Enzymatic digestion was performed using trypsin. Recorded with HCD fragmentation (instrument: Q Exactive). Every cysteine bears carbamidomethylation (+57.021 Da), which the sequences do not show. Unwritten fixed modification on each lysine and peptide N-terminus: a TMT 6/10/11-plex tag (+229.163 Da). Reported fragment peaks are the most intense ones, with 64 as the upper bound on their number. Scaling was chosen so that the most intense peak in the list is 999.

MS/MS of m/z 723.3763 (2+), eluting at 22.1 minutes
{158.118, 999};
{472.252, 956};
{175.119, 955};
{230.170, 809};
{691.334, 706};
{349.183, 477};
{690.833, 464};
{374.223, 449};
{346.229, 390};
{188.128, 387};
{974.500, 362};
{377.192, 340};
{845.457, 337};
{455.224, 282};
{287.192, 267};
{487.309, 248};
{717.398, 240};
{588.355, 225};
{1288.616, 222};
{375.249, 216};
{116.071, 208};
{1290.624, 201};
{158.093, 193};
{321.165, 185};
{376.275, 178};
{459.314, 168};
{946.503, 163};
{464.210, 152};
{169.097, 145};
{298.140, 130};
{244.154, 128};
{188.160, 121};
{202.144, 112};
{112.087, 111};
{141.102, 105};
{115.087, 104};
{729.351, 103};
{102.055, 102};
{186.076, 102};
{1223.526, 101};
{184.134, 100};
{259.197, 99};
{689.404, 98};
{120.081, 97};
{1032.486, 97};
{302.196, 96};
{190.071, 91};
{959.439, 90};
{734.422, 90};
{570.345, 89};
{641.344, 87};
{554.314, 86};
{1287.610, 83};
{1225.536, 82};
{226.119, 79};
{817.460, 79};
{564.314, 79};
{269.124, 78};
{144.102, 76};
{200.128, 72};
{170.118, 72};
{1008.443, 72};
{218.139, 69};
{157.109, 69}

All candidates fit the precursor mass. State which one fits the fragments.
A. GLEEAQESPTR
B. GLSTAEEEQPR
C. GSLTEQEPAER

C; GSLTEQEPAER. The b and y ion matches total 2 for A, 5 for B and 11 for C.

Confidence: 99%
Matched peaks: imm. E = 102.055, imm. R-NH3 = 112.087, y1-H2O = 157.109, y1-NH3 = 158.093, y1 = 175.119, whole tag = 230.170, a1 = 259.197, b1 = 287.192, int. EPA = 298.140, a2 = 346.229, b2 = 374.223, y4-NH3 = 455.224, a3 = 459.314, y4 = 472.252, b3 = 487.309, b4-H2O = 570.345, b4 = 588.355, a5 = 689.404, b5 = 717.398, y6 = 729.351, a6 = 817.460, b6 = 845.457, a7 = 946.503, y8 = 959.439, b7 = 974.500